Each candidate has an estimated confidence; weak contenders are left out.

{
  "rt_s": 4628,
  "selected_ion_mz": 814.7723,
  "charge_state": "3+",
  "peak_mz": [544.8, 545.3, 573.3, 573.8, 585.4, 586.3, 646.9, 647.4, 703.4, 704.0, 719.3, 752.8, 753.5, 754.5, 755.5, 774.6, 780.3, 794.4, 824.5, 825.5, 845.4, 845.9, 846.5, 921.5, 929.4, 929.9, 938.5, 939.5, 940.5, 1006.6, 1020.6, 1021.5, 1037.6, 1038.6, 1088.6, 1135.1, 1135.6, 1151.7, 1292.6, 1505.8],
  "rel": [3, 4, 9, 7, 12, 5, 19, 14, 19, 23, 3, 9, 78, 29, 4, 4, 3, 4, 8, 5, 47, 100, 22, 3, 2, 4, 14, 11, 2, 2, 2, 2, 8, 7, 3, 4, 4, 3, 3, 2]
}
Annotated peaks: 585.4 is y5; 753.5 is y7; 824.5 is y8; 938.5 is y9; 1037.6 is y10; 703.4 is b4; 774.6 is b5; 1088.6 is b8; 573.3 is b9 2+; 1292.6 is b10; 646.9 is b10 2+; 752.8 is b12 2+; 845.9 is b14 2+; 929.4 is b16 2+; 921.5 is y9-NH3; 1020.6 is y10-NH3; 586.3 is y5 isotope; 754.5 is y7 isotope
Interpretation: (tmtpro)-AQQAAQDAGFLVNAPAPDVVR
Confidence in the match: highly likely
Modified residues: a TMTpro tag on the N-terminus | Share of listed intensity explained: 65% | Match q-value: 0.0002 | Protein: Acetylornithine aminotransferase (argD, A0A291Q3S8) | Location: 344-364 | Order not fixed by the main ion series: A1-A4, Q6-A8, P15-A16, P17-R21

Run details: This sample is of Streptomyces formicae origin. The protease here was trypsin. Setup: Orbitrap Eclipse, CID. Fragment masses are of low resolution, good to about 0.5 m/z.